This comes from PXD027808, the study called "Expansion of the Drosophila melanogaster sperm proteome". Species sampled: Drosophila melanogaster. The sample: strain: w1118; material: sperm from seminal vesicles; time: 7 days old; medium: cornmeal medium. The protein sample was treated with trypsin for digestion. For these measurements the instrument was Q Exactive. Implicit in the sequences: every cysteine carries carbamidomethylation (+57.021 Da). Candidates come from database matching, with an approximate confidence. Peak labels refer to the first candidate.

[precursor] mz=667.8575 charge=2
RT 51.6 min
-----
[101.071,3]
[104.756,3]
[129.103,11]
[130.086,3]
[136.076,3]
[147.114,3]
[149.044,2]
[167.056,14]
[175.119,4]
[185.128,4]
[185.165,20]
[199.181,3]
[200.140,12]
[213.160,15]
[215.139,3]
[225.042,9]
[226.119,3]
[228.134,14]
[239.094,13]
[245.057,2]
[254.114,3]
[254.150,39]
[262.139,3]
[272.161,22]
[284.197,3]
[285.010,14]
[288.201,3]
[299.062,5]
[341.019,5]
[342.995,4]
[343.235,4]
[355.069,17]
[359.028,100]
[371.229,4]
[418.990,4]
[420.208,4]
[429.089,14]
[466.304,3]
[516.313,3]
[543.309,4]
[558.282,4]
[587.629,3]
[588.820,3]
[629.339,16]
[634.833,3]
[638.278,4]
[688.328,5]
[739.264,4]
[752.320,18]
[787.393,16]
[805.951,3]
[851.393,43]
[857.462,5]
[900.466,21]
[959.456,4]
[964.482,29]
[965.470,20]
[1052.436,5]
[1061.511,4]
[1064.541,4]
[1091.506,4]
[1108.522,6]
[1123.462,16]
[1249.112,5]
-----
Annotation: y1 (147.114); y2 (262.139); y4 (420.208); y6 (638.278); y7 (752.320); y8 (851.393); y9 (964.482); y11^2 (588.820); b3 (272.161); b4 (371.229); y1-H2O (129.103); y1-NH3 (130.086); y7-CH4SO (688.328); y8-CH4SO (787.393); b3-H2O (254.150); b5-H2O (466.304); a4 (343.235)
Call: GTLVLVNAM(ox)SADK
Confidence: good
Alternatives: -
Molecular formula: C56H99N15O20S
Monoisotopic mass: 1333.6912 Da
Precursor error: +7.0 ppm
Explained intensity: 33%
Backbone bonds with an ion: 9 of 12
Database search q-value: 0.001
Measured neutral mass: 1333.700 Da